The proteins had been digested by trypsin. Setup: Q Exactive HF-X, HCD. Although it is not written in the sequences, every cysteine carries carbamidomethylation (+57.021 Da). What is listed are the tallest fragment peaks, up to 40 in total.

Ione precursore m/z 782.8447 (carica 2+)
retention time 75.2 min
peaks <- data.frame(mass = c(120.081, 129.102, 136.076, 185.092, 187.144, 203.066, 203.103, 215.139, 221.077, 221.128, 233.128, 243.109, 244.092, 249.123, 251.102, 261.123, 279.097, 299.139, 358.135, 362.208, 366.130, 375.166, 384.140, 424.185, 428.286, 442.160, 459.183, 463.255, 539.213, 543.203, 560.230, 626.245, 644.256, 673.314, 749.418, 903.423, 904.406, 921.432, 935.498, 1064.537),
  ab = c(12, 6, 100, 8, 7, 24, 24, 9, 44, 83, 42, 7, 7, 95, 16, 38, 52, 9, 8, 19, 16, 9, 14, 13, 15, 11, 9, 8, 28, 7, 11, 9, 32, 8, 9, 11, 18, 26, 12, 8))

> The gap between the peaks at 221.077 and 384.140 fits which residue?
A difference of 163.063 is observed; it matches tyrosine (Y), residue mass 163.063.

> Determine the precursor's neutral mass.
1563.675 Da, obtained as 2 × (m/z − 1.00728).

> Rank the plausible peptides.
1) TFITTDQNPYYDS | confident

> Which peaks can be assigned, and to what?
- 120.081: F immonium
- 136.076: Y immonium
- 185.092: internal TT-H2O
- 187.144: internal IT-CO
- 203.066: y2-H2O
- 203.103: internal TT
- 215.139: internal IT
- 221.077: y2
- 221.128: a2
- 233.128: internal PY-CO
- 243.109: internal QN
- 244.092: internal DQ
- 249.123: b2
- 251.102: internal YD-CO
- 261.123: internal PY
- 279.097: internal YD
- 358.135: internal DQN
- 362.208: b3
- 366.130: y3-H2O
- 375.166: internal NPY
- 384.140: y3
- 424.185: internal PYY
- 442.160: internal YYD
- 459.183: internal TDQN
- 463.255: b4
- 539.213: internal PYYD
- 626.245: y5-H2O
- 644.256: y5
- 903.423: b8-H2O
- 904.406: b8-NH3
- 921.432: b8

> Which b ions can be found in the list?
b2, b3, b4 and b8.

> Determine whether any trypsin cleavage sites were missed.
No missed sites.

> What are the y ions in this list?
y2, y3 and y5.